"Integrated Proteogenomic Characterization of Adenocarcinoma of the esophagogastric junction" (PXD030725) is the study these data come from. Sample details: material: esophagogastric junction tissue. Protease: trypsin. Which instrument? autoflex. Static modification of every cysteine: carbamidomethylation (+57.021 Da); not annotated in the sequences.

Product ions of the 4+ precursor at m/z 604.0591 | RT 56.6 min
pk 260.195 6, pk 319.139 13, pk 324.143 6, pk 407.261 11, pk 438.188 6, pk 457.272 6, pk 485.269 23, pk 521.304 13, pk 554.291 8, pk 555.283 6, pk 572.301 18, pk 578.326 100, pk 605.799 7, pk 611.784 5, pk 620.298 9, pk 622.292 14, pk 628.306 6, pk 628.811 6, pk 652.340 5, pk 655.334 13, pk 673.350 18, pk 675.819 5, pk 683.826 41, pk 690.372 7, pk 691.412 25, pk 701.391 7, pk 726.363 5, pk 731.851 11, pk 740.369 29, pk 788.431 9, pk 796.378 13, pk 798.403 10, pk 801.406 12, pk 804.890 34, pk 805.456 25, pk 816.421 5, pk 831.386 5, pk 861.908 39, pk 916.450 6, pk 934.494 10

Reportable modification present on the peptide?
No modifications to list.

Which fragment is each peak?
260.20 = y(2), 407.26 = y(3), 521.30 = y(4), 578.33 = y(5), 691.41 = y(6), 805.46 = y(7), 934.49 = y(8), 485.27 = b(4), 572.30 = b(5), 673.35 = b(6), 801.41 = b(7), 683.83 = b(11)^2, 740.37 = b(12)^2, 804.89 = b(13)^2, 861.91 = b(14)^2, 788.43 = y(7)-17, 798.40 = y(13)-17^2, 554.29 = b(5)-18, 655.33 = b(6)-18, 731.85 = b(12)-17^2, 796.38 = b(13)-17^2, 457.27 = a(4), 319.14 = internal GNF, 324.14 = internal WH, 438.19 = internal NWH

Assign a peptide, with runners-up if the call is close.
KINESTQNWHQLENIGNFIK
Conf.: secure, 99%

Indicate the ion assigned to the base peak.
The identity of the m/z 578.326 peak is y(5): the last 5 residues (GNFIK), charge 1+.

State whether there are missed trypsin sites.
The peptide has 1, after K1.